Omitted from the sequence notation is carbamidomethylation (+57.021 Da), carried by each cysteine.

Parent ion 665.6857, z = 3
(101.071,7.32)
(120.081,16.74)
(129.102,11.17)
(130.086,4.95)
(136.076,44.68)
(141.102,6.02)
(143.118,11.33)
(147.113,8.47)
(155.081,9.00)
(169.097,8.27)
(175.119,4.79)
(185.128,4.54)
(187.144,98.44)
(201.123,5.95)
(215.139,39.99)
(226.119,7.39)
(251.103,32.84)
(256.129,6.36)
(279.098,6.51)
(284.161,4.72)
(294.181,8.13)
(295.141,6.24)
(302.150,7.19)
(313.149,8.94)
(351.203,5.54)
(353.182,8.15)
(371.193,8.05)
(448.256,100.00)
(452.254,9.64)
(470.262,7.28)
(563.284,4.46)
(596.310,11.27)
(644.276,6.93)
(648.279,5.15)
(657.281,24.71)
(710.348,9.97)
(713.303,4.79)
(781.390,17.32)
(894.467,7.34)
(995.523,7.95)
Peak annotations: 147.113 y1 +K, 294.181 y2 +F, 351.203 y3 +G, 448.256 y4 +P, 563.284 y5 +D, 710.348 y6 +F, 781.390 y7 +A, 894.467 y8 +L, 995.523 y9 +T, 215.139 b2 +TI, 129.102 y1-H2O, 130.086 y1-NH3, 284.161 b3-H2O, 371.193 b4-H2O, 470.262 b5-H2O, 187.144 a2, 141.102 int PA-CO, 155.081 int PG, 169.097 int PA, 185.128 int LA, 201.123 int IS, 226.119 int PAG, 302.150 int PGF, 313.149 int PAGS, 120.081 imm F
Suggested sequence: TISSVPAGSSLTLAFDPGFK (0.99)
Calculated monoisotopic mass: 1994.0361 Da
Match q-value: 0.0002
Protein match: Uncharacterized protein isoform X1 (LOC106581121, A0A1S3NSH8)
Organism: Salmo salar

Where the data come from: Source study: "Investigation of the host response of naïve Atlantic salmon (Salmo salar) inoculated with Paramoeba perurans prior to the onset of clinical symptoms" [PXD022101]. The biological material was derived from Salmo salar. The sample: material: blood serum. Proteolysis: trypsin. Which instrument and fragmentation? Q Exactive and HCD.